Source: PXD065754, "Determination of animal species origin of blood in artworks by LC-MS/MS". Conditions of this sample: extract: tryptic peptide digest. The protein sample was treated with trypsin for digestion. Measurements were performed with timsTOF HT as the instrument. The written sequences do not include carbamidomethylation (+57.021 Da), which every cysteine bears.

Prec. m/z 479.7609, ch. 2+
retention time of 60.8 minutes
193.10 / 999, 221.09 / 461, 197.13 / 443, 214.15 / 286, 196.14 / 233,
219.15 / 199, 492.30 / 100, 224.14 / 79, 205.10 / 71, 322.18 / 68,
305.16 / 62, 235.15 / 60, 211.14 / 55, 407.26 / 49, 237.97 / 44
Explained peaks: -
Sequences that fit: unknown